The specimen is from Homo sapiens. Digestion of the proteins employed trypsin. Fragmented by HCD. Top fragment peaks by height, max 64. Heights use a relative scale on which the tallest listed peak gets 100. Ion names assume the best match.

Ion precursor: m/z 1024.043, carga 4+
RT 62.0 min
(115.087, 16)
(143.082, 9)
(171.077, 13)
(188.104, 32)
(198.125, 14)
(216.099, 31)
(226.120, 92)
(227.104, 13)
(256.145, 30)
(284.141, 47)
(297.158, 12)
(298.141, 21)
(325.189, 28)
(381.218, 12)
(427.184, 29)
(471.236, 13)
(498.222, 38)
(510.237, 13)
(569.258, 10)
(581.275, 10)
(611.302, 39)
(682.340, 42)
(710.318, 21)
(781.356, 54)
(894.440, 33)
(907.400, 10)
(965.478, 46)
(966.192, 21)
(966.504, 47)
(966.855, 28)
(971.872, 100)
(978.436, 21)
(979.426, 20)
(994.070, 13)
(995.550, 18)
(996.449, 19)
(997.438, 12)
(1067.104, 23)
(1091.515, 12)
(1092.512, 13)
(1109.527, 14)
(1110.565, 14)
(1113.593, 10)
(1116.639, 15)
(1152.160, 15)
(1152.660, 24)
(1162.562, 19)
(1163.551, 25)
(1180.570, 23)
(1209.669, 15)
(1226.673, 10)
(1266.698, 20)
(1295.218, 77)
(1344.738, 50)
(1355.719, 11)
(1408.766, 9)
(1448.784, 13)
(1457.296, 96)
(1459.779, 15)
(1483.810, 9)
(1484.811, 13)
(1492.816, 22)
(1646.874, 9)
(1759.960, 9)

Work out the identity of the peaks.
  381.218 y3 +YAK
  1113.593 y8
  1226.673 y9 +L
  1355.719 y10 +E
  1483.810 y11 +K
  1646.874 y12 +Y
  1759.960 y13 +L
  1067.104 y16^2+ +FLI
  1116.639 y17^2+ +V
  1152.160 y18^2+ +A
  1209.669 y19^2+ +D
  1266.698 y20^2+ +N
  1295.218 y21^2+ +G
  1344.738 y22^2+ +V
  1408.766 y23^2+ +Q
  1457.296 y24^2+ +P
  971.872 y24^3+
  1492.816 y25^2+ +A
  995.550 y25^3+
  216.099 b2 +NT
  996.449 b9
  1109.527 b10 +I
  1180.570 b11 +A
  1448.784 y24-NH3^2+
  907.400 b8-H2O
  978.436 b9-H2O
  979.426 b9-NH3
  1091.515 b10-H2O
  1092.512 b10-NH3
  1162.562 b11-H2O
  1163.551 b11-NH3
  188.104 a2
  198.125 PQ-CO internal
  226.120 PQ internal
  227.104 PE internal
  256.145 PW-CO internal
  284.141 PW internal
  297.158 APQ internal
  298.141 PEA internal
  325.189 PQV internal
  427.184 PEAE internal
  498.222 PEAEA internal
  510.237 PWPE internal
  581.275 PWPEA internal
  710.318 PWPEAE internal
  1152.660 y18^2+ iso1
  1484.811 y11 iso1

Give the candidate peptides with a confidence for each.
NTPWPEAEAIAPQVGNDAVFLILYKELYYRHIYAK
Match probability: 0.99

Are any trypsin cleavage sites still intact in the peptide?
Total missed: 2 (after K25 and R30).

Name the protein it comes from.
Eukaryotic translation initiation factor 3 subunit L (EIF3L, Q9Y262), residues 109 to 143.

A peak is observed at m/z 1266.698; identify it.
Peak m/z 1266.698 -> y20^2+: the last 20 residues (NDAVFLILYKELYYRHIYAK), charge 2+.